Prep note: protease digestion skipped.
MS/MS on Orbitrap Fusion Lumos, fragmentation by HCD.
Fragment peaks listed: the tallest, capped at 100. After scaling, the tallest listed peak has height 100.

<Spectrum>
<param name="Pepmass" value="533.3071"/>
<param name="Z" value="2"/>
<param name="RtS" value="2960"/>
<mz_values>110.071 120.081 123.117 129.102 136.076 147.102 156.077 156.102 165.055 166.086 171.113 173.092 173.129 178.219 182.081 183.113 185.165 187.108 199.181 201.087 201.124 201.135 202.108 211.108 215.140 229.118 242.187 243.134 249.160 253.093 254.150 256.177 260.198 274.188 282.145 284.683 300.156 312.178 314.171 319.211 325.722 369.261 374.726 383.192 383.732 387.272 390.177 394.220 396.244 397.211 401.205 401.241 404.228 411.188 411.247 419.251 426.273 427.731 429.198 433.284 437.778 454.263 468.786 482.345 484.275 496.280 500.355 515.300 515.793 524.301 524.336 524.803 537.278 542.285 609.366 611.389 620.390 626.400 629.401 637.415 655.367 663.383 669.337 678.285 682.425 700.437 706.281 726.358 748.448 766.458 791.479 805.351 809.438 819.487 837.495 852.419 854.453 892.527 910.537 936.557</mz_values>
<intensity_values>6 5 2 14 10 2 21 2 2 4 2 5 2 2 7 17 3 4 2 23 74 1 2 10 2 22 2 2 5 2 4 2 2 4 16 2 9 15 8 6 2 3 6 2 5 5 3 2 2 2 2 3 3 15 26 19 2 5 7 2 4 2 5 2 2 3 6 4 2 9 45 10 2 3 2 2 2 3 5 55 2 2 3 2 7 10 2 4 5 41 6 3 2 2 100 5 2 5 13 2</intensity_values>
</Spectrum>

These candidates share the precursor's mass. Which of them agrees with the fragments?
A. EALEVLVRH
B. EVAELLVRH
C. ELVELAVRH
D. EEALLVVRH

B.

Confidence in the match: high
Peak identities: 156.08 y1; 312.18 y2; 411.25 y3; 524.34 y4; 637.42 y5; 319.21 y5^2; 766.46 y6; 383.73 y6^2; 837.50 y7; 419.25 y7^2; 936.56 y8; 468.79 y8^2; 229.12 b2; 300.16 b3; 429.20 b4; 542.29 b5; 655.37 b6; 910.54 b8; 394.22 y3-17; 620.39 y5-17; 748.45 y6-18; 374.73 y6-18^2; 819.49 y7-18; 211.11 b2-18; 282.15 b3-18; 411.19 b4-18; 892.53 b8-18; 201.12 a2; 401.21 a4; 524.30 precursor-18^2; 171.11 internal-VA; 173.09 internal-AE-28; 201.09 internal-AE; 215.14 internal-EL-28; 243.13 internal-EL; 256.18 internal-VR; 314.17 internal-AEL; 369.26 internal-LVR; 482.35 internal-LLVR; 110.07 imm H; 524.80 precursor-18^2+i